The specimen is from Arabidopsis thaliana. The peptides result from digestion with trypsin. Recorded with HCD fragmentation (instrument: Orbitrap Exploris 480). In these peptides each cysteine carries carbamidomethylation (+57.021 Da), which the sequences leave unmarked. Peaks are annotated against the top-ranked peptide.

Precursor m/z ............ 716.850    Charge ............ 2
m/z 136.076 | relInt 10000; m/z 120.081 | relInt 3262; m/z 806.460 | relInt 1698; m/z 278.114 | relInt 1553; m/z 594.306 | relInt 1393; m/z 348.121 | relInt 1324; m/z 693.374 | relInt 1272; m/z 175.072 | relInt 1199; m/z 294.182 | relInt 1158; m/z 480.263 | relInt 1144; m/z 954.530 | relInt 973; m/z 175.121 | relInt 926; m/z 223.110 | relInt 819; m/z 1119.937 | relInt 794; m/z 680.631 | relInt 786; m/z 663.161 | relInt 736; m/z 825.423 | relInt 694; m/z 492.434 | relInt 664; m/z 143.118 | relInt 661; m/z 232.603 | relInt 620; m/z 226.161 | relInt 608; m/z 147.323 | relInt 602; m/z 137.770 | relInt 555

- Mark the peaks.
  * 294.182 = y2 +FK
* 480.263 = y3 +W
* 594.306 = y4 +N
* 693.374 = y5 +V
* 806.460 = y6 +L
* 348.121 = b3-H2O
* 175.072 = a2
* 278.114 = internal YN
* 120.081 = imm F
* 136.076 = imm Y

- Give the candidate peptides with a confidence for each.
  DSYNFLVNWFK - very strong

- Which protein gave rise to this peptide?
  Serine carboxypeptidase-like 34 (SCPL34, Q0WPR4), residues 174 to 184; the same sequence is also encoded elsewhere (other genes: 3).